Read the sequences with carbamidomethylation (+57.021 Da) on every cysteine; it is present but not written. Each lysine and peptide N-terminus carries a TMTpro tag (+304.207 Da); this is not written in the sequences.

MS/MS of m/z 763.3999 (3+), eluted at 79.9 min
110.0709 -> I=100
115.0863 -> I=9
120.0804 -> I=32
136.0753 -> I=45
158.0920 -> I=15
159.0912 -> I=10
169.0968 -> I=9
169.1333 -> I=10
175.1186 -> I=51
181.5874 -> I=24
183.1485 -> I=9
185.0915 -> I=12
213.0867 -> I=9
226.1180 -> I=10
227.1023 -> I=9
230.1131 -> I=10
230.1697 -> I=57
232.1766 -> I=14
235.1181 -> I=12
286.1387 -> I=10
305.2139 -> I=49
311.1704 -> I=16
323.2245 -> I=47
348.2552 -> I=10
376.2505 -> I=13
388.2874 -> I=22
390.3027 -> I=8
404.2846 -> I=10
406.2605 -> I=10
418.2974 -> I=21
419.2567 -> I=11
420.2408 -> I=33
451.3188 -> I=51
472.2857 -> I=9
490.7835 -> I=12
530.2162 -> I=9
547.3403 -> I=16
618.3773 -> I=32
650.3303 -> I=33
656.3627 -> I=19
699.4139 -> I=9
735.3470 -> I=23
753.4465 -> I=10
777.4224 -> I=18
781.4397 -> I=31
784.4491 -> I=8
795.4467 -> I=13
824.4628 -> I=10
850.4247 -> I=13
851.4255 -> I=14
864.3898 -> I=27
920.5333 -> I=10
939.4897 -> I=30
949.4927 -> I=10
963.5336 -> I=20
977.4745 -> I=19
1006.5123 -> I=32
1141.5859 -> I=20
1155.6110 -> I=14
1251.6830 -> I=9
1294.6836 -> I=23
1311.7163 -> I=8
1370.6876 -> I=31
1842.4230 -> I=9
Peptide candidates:
1) ADEDELPSFPAPSRPLSR, probability 90%
Chemical formula: C94[13C]7H159N25[15N]2O33
Theoretical neutral mass: 2287.1769 Da
Precursor mass error: +0.4 ppm
Share of listed intensity explained: 28%
Bonds covered: 7 of 17
Order not shown by the fragments: D2-D4, P7-F9, P10-R14, P15-S17
Explained peaks: imm F = 120.08, y1-NH3 = 158.09, y1 = 175.12, cleaved tag = 305.21, a1 = 348.26, b1 = 376.25, y4 = 472.29, y9++ = 490.78, y12++ = 656.36, b4 = 735.35, y14++ = 777.42, y7-NH3 = 795.45, b5 = 864.39, y9-NH3 = 963.53, b6 = 977.47, y12-NH3 = 1294.68, y12 = 1311.72

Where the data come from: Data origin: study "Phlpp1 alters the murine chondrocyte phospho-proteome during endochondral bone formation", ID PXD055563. The origin of the sample is Mus musculus. Sample details: material: chondrocytes; extract: total protein (unenriched); fraction: 05. Protease used: trypsin. MS instrument: Orbitrap Fusion Lumos.